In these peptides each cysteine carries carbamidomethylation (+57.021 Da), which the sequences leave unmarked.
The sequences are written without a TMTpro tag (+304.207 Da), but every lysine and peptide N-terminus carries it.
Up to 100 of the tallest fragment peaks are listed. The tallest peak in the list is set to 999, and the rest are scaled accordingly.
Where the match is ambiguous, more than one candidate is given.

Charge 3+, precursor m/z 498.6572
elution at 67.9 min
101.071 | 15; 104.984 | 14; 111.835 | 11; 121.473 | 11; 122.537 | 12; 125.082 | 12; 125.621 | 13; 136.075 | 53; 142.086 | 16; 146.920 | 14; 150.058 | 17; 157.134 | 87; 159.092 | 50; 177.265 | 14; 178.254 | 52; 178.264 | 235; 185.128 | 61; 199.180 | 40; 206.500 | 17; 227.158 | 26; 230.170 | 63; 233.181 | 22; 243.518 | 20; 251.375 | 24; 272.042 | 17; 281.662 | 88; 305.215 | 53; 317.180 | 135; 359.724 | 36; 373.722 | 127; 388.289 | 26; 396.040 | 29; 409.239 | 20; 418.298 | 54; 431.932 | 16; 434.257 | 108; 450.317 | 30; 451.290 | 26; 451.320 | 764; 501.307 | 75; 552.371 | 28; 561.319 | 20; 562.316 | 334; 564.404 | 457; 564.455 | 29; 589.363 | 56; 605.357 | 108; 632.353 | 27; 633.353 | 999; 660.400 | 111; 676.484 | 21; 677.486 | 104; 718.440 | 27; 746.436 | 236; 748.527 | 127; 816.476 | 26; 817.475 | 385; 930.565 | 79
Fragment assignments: 451.32: y1; 564.40: y2; 677.49: y3; 748.53: y4; 434.26: b1; 562.32: b2; 633.35: b3; 746.44: b4; 817.48: b5; 930.57: b6; 605.36: a3; 718.44: a4; 157.13: int(AI-CO); 185.13: int(AI); 101.07: imm(Q); 305.22: whole tag
Top candidate: EQAIALLK
Reliability: 0.99
Mass error: +1.6 ppm; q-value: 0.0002; Protein's organism: Mus musculus; Observed mass: 1492.950 Da; Order not shown by the fragments: none

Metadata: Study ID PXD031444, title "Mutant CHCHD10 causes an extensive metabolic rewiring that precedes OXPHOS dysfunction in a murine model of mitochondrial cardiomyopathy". Biological source: Mus musculus. Recorded for this sample: material: heart. The proteins had been digested by trypsin. Which instrument and fragmentation? Orbitrap Fusion Lumos and HCD.